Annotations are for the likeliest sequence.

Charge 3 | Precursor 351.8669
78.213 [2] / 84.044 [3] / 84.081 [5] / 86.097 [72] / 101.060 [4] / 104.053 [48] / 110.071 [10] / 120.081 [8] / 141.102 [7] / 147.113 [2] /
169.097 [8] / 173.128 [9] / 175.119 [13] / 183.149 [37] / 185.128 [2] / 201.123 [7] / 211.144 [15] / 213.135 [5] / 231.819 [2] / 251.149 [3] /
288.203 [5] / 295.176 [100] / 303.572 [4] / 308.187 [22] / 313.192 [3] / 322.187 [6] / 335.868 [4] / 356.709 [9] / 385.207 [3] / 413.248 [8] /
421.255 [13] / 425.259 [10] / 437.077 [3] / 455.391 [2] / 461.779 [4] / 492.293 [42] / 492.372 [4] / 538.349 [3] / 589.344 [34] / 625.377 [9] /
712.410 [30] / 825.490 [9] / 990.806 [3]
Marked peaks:
175.119  y1
288.203  y2
425.259  y3
213.135  y3 2+
538.349  y4
625.377  y5
313.192  y5 2+
712.410  y6
356.709  y6 2+
825.490  y7
413.248  y7 2+
461.779  y8 2+
308.187  y8 3+
173.128  internal LS-CO
183.149  internal PL-CO
201.123  internal LS
211.144  internal PL
251.149  internal IH
385.207  internal PLSS
86.097  L/I immonium
104.053  M immonium
110.071  H immonium
Peptide candidates:
  MPLSSIHLR - 99%
Modified residues: none; Matched intensity: 56%; Observed mass: 1052.579 Da

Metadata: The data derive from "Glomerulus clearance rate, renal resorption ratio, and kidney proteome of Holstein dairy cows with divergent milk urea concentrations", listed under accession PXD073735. The sample is from Bos taurus. Sample conditions: strain: German Holstein; material: kidney cortex and medulla; medium: total mixed ration, 15% crude protein. Enzyme: trypsin. The spectra were recorded on Q Exactive HF.